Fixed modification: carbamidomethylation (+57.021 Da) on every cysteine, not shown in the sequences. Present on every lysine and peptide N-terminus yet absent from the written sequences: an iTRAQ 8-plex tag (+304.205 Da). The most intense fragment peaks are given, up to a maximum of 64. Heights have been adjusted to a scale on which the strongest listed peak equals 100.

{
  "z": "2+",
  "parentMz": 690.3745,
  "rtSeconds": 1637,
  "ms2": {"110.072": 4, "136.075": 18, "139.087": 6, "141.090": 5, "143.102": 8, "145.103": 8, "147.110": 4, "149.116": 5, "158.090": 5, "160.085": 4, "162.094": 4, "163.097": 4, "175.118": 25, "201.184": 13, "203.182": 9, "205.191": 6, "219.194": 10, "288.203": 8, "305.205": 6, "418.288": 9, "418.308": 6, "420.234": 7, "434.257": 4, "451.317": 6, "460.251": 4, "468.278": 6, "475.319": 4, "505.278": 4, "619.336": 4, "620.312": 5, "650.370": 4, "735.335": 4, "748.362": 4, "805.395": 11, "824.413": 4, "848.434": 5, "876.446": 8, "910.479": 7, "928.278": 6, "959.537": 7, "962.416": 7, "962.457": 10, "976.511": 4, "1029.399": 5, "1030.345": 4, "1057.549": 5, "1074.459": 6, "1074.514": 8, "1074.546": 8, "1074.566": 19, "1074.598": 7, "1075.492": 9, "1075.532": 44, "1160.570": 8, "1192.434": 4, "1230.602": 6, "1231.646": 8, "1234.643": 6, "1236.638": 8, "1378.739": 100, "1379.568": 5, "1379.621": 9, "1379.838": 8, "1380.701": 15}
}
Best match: LMTPESEIR, 0.90
Elemental formula: C52[13C]7H102N15[15N]O19S
Calculated mass: 1378.7433 Da
Precursor error: -6.4 ppm
Backbone bonds with an ion: 3 of 8
From protein: Ethylmalonyl-CoA decarboxylase (ECHDC1, A0ABI7XGP5)
Location: 173-181
Organism: Felis catus
Measured neutral mass: 1378.734 Da
What each peak is:
mz,ion
158.090,y1-NH3+
175.118,y1+
288.203,y2+
962.457,y8+
1074.546,b7-H2O+

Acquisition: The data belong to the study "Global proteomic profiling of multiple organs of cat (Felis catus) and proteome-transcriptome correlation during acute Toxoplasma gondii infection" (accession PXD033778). The origin of the sample is Felis catus. Experimental condition: time: 7 days post-infection. The sample was digested using trypsin. Measured on TripleTOF 5600.